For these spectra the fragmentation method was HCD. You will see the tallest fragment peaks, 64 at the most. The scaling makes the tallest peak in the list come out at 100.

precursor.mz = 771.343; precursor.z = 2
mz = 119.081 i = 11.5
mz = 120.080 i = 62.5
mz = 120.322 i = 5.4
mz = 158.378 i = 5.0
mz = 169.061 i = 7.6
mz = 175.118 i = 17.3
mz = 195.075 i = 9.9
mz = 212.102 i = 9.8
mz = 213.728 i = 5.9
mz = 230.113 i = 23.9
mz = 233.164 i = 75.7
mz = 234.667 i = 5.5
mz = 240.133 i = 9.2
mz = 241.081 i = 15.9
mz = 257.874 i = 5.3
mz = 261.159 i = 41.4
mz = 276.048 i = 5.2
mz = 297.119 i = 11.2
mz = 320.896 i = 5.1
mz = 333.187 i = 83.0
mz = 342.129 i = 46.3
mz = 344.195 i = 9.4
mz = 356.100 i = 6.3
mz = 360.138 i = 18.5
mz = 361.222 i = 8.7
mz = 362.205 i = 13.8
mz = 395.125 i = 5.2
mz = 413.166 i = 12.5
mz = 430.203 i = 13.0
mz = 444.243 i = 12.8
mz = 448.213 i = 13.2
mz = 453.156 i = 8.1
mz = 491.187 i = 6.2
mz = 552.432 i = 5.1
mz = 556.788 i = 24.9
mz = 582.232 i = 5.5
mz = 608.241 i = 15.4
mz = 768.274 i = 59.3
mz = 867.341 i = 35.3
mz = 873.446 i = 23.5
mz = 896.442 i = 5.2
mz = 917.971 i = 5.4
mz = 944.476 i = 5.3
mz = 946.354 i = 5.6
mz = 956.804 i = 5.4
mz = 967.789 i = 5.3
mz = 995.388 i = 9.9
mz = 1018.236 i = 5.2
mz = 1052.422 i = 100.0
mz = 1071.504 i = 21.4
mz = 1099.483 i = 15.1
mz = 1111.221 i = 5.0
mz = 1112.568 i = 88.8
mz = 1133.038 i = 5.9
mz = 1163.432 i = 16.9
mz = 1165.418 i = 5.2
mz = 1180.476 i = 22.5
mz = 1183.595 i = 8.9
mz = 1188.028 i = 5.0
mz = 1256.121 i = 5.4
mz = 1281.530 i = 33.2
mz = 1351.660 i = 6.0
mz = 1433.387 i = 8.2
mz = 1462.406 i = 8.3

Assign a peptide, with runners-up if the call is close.
  FLTQGQVC[Carbamidomethyl]C[Carbamidomethyl]N[Deamidated]GTR	99%

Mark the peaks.
1052.422: y9, 333.187: y3, 233.164: a2, 120.080: F immonium, 768.274: y6, 261.159: b2, 867.341: y7, 1281.530: y11, 230.113: int. TQ, 1180.476: y10, 175.118: y1, 608.241: y5, 362.205: b3, 448.213: y4, 430.203: y4-H2O, 212.102: int. TQ-H2O, 344.195: b3-H2O, 582.232: y10-NH3 2+

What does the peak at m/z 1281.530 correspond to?
m/z 1281.530: y11, the last 11 residues (TQGQVCCNGTR), charge 1+.

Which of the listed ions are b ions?
b2 and b3.

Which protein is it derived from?
4-trimethylaminobutyraldehyde dehydrogenase (ALDH9A1, P49189), residues 281 to 293.

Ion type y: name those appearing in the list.
y1, y3, y4, y5, y6, y7, y9, y10 and y11.